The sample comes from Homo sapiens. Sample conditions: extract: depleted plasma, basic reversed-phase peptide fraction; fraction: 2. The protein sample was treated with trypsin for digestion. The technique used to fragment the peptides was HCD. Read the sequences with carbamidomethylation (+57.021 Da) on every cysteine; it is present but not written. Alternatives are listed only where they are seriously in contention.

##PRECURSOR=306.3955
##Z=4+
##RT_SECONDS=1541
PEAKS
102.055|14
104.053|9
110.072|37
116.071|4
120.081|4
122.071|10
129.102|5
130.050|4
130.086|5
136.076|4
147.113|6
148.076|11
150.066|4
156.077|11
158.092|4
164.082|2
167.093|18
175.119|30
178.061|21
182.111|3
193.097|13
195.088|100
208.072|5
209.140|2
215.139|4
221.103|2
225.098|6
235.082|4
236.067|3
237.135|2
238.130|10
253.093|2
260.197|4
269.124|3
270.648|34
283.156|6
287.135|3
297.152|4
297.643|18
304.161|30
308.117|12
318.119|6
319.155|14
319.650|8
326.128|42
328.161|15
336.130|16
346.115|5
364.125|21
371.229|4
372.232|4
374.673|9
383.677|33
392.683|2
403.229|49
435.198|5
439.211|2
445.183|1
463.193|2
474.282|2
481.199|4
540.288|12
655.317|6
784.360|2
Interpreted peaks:
mz,ion
175.119,y1
304.161,y2
403.229,y3
540.288,y4
270.648,y4^2
655.317,y5
328.161,y5^2
784.360,y6
392.683,y6^2
195.088,b2
326.128,b3
439.211,b4
158.092,y1-NH3
287.135,y2-NH3
319.155,y5-H2O^2
319.650,y5-NH3^2
383.677,y6-H2O^2
308.117,b3-H2O
167.093,a2
209.140,internal HV-CO
225.098,internal N(+0.98)H-CO
237.135,internal HV
253.093,internal N(+0.98)H
102.055,E immonium
104.053,M immonium
110.072,H immonium
Candidate: GHMLEN(+0.98)HVER
Assignment confidence: near certain, 99%
PTMs: deamidation on N6
Theoretical neutral mass: 1221.5561 Da
Explained intensity: 66%
Backbone bonds with an ion: 8 of 9
Source protein: Inter-alpha-trypsin inhibitor heavy chain H1 (ITIH1, P19827)
Protein's organism: Homo sapiens
Precursor neutral mass: 1221.553 Da